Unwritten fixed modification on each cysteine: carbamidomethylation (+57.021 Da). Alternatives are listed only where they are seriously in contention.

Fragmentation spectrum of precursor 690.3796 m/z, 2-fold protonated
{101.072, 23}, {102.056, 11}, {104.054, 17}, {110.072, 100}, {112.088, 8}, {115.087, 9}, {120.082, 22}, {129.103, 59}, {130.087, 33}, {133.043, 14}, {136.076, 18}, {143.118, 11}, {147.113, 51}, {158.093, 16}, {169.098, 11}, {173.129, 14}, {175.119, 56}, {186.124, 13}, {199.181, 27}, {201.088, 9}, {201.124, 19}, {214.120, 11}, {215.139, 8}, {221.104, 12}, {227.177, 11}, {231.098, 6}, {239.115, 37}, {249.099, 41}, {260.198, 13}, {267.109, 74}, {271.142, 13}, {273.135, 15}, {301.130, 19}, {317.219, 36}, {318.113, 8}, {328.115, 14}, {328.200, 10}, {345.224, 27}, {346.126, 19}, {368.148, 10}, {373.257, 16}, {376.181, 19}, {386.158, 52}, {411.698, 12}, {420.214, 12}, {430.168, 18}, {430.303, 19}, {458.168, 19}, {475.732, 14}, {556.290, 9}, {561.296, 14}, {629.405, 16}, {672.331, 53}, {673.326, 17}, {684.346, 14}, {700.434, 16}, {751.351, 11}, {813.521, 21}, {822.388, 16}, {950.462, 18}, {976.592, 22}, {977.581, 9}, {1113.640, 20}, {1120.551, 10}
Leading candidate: HEHYLAAQIGIK
Estimated probability: 0.90
Could also be: none in contention
Monoisotopic mass: 1378.7357 Da; Order not shown by the fragments: H1-E2
Explained peaks: y1 +K 147.11, y2 +I 260.20, y3 +G 317.22, y4 +I 430.30, y6 +AQ 629.41, y7 +A 700.43, y8 +L 813.52, y9 +Y 976.59, y10 +H 1113.64, b2 +HE 267.11, b6 751.35, b6++ 376.18, b7 +A 822.39, b7++ 411.70, b8 +Q 950.46, b8++ 475.73, b10 +IG 1120.55, y1-H2O 129.10, y1-NH3 130.09, b2-H2O 249.10, b3-H2O 386.16, a2 239.12, internal AAQ 271.14, internal HY-CO 273.14, internal HY 301.13, immonium Q 101.07, immonium E 102.06, immonium H 110.07, immonium Y 136.08

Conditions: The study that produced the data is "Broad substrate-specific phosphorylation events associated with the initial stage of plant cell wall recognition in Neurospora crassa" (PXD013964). The specimen is from Neurospora crassa. Sample conditions: strain: FGSC 2489; genotype: wild type; medium: Vogel's salts, pre-grown on 2% sucrose; treatment: D-xylose; dose: 2 mM; time: 2 minute. Digest: trypsin. Instrument | Q Exactive.